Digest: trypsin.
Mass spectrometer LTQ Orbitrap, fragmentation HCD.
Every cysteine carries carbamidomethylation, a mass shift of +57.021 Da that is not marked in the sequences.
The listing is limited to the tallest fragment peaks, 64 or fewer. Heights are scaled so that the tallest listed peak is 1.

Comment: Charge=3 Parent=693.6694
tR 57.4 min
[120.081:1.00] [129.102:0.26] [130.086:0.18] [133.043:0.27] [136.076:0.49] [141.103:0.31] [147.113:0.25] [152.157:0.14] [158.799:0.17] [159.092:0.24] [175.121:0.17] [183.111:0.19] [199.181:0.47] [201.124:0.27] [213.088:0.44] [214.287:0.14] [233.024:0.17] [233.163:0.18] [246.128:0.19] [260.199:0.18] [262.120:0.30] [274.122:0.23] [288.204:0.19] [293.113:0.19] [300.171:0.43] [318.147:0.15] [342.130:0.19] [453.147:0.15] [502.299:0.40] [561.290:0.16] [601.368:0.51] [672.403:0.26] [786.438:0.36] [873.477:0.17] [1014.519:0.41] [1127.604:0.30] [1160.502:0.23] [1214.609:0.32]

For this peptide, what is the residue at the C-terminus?
R, arginine.

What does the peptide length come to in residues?
It contains 17 residues.

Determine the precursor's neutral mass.
The m/z less the proton mass (1.00728), all multiplied by 3, is 2077.986 Da.

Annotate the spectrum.
175.121 → y1 +R
288.204 → y2 +L
502.299 → y4 +DV
601.368 → y5 +V
672.403 → y6 +A
786.438 → y7 +N
873.477 → y8 +S
1214.609 → y11 +PDE
300.171 → b2 +IW
342.130 → internal PDE
453.147 → internal YEC
133.043 → immonium C(cam)
136.076 → immonium Y
159.092 → immonium W

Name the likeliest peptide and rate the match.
{"IWYECIPDESNAVDVLR": 0.99}

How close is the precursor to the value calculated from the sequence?
Calc. m/z 693.6666, error +4.1 ppm.

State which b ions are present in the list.
b2.